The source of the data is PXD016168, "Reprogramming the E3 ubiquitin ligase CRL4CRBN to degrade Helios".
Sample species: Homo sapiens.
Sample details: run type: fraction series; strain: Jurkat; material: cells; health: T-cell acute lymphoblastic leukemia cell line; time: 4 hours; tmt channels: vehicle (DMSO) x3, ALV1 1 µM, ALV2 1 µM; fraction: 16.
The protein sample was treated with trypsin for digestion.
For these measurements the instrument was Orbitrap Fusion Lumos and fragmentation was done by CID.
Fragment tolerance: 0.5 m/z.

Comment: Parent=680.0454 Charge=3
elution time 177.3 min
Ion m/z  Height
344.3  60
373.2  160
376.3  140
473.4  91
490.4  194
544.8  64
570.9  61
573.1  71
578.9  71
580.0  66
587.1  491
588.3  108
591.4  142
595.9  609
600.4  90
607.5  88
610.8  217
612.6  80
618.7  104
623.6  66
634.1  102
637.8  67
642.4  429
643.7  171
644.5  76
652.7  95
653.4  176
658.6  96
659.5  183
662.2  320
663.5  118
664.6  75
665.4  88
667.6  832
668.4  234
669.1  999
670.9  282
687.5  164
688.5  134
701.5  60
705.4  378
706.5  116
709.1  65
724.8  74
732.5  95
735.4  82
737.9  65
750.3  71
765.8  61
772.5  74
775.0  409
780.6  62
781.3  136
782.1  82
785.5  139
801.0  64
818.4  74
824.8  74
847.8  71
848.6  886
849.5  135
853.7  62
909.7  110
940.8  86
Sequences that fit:
1) (tmt)-PFNFLPM(ox)QINTNK(tmt) - almost certain, 99%
Molecular formula: C88[13C]8H150N20[15N]2O24S
Monoisotopic mass: 2037.1123 Da
Intensity explained: 41%
Taxon: Homo sapiens
Measured neutral mass: 2037.114 Da
Stretches of unproven order: P1-F4, P6-Q8
Fragment matches: y(1) (376.3) | y(2) (490.4) | y(3) (591.4) | y(4) (705.4) | y(5) (818.4) | y(8)++ (595.9) | y(9)++ (652.7) | b(4) (735.4) | b(5) (848.6) | b(8)++ (610.8) | b(9)++ (667.6) | b(11)++ (775.0) | y(4)-H2O (687.5) | b(6)++ or y(2)-NH3 (473.4) | y(4) M+1 (706.5) | b(5) M+1 (849.5)